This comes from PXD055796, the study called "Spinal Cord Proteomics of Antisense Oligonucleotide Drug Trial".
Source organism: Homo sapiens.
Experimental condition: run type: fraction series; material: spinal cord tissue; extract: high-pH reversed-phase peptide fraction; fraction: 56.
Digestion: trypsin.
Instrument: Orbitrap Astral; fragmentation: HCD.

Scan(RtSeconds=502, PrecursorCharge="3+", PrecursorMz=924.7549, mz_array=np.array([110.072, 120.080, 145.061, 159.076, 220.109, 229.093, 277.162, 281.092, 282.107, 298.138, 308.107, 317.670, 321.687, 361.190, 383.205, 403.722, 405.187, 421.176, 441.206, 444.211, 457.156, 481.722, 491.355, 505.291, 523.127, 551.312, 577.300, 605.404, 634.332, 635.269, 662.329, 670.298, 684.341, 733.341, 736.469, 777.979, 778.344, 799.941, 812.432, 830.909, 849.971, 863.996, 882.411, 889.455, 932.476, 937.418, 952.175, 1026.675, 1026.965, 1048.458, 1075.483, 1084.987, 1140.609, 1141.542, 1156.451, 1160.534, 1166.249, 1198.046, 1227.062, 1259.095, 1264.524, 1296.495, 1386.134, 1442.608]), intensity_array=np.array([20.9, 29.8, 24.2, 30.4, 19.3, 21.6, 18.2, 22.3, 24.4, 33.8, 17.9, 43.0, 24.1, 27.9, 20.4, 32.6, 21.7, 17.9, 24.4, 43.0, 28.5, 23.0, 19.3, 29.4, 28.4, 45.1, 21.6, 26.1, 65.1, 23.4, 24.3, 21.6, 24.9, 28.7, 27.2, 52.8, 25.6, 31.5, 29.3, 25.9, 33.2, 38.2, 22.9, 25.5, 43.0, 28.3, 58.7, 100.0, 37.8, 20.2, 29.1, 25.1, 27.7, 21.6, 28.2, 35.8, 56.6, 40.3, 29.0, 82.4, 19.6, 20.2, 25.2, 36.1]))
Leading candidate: (tmtpro)-EAESC(cam)DC(cam)LQGFQLTHSLGGGTGSG [60%]
Peak assignments:
- b(2) +(tmtpro)-EA, 505.291
- b(3) +E, 634.332
- b(7), 1156.451
- b(19)(2+), 1198.046
- y(2)-H2O, 145.061
- y(19)-H2O(2+), 937.418
- b(16)-H2O(2+), 1075.483
- b(18)-H2O(2+), 1160.534
- immonium H, 110.072
- immonium F, 120.080